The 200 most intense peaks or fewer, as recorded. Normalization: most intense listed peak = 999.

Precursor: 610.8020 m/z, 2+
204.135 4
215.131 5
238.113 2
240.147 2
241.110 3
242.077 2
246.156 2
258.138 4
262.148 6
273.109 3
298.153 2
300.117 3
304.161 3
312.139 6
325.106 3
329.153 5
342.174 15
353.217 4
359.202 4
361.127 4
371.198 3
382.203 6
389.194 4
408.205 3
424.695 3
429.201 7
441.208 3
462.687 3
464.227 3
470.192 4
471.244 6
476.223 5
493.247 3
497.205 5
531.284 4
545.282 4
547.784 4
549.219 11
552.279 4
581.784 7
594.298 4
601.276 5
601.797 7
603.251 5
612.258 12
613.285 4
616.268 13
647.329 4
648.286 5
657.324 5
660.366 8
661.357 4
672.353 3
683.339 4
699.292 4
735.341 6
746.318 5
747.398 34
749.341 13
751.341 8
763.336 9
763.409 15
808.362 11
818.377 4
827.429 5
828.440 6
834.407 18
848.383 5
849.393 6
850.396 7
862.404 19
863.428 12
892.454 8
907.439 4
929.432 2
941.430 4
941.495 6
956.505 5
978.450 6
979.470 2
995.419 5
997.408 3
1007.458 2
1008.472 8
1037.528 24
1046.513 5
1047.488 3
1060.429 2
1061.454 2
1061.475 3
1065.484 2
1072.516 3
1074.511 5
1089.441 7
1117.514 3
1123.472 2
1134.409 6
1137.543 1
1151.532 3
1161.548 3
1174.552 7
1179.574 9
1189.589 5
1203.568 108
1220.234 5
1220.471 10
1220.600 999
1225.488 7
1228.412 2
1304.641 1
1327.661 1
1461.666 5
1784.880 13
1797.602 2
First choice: RGN[+0.9840]EASFVPSR
ID confidence: high, 85%
Modified residues: deamidation on N3
Calculated monoisotopic mass: 1219.5945 Da
Mass error: -4.2 ppm
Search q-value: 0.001
Protein match: Myosin-11 (Myh11, O08638)
Protein positions: 1930-1940
Taxon: Mus musculus
Order not fixed by the main ion series: R1-N3, A5-S6, S10-R11
Peak identities: y2 = 262.148; y3 = 359.202; y7 = 763.409; y7(2+) = 382.203; y8 = 892.454; b3 = 329.153; b6 = 616.268; b7 = 763.336; b8 = 862.404; y3-NH3 = 342.174; y10-NH3 = 1047.488; b7-NH3 = 746.318; b9-H2O = 941.430; a7 = 735.341; a8 = 834.407; parent-H2O(2+) = 601.797; parent = 1220.600

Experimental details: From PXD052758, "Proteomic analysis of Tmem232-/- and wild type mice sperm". In terms of species, the sample is from Mus musculus. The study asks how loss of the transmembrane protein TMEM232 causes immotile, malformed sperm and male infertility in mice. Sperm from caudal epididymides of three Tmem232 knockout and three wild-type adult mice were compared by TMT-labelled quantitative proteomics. Conditions of this sample: material: sperm from caudal epididymis; time: 8 weeks old; multiplexed genotypes: Tmem232 knockout and wild type. Digestion of the proteins employed trypsin. The mass spectrometer was timsTOF Pro. Fragments with a clear isotope pattern were recalculated as singly charged ions.